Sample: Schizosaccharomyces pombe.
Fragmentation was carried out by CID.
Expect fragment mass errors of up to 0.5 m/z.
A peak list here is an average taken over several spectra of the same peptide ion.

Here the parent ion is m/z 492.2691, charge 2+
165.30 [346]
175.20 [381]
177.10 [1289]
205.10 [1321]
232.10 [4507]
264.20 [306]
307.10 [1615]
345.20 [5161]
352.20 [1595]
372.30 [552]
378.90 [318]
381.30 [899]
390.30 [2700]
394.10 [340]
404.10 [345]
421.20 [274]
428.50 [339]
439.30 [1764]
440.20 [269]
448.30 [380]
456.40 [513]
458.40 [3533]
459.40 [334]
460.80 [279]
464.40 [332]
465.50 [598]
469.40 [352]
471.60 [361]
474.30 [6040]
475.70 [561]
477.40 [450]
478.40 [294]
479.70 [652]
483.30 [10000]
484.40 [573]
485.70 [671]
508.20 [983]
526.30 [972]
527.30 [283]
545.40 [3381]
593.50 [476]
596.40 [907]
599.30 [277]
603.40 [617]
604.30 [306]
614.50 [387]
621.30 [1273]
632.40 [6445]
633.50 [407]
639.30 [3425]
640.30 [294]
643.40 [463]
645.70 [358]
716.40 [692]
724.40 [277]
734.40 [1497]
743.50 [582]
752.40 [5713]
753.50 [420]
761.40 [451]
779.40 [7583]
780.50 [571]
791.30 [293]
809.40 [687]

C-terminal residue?
R = arginine.

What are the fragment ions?
483.30 precursor-H2O++, 779.40 y7+, 632.40 y6+, 752.40 b7+, 345.20 y3+, 232.10 y2+, 458.40 y4+, 639.30 b6+, 545.40 y5+, 390.30 y7++, 439.30 b4+, 352.20 b3+, 734.40 b7-H2O+, 205.10 b2+, 177.10 a2+, 621.30 b6-H2O+, 508.20 b5-H2O+, 526.30 b5+, 381.30 y7-H2O++, 809.40 b8+, 780.50 y7+ isotope, 761.40 y7-H2O+, 753.50 b7+ isotope, 633.50 y6+ isotope, 175.20 y1+, 459.40 y4+ isotope, 640.30 b6+ isotope, 724.40 a7+, 421.20 b4-H2O+, 440.20 b4+ isotope

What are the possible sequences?
  GFFSSLLGR	99%

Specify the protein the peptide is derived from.
Signal recognition particle subunit srp68 (srp68, O74436), residues 589 to 597.

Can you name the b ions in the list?
b2, b3, b4, b5, b6, b7 and b8.

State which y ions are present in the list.
y1, y2, y3, y4, y5, y6 and y7.

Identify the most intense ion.
m/z 483.30 = precursor-H2O++; the whole peptide after loss of water.